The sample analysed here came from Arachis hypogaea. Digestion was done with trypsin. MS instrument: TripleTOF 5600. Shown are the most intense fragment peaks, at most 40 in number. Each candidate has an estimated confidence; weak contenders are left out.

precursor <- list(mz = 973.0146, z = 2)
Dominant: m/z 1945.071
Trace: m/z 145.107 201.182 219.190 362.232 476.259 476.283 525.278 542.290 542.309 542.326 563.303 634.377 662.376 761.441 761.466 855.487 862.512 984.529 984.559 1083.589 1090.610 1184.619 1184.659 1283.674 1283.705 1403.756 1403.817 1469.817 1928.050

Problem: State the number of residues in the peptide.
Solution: Peptide length = 16 residues.

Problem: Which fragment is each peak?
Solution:
prec	1945.071
y5	542.309
b4	662.376
b1	362.232
b5	761.441
b3	563.303
y12	1283.705
y5-NH3	525.278
y10++	542.290
y11	1184.619
b11	1403.756
b2	476.283
y9	984.529
b8	1090.610
y10	1083.589
y14	1469.817

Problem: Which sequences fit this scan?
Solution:
* (itraq8)-GNSVVTVEALEPVNRG (0.99)

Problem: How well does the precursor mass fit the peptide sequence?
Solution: Computed m/z 973.0364, giving -22.4 ppm error.

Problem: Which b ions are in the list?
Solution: b1, b2, b3, b4, b5, b8 and b11.

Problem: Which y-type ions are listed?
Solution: y5, y9, y10, y11, y12 and y14.

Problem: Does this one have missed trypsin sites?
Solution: Yes, 1: after R15.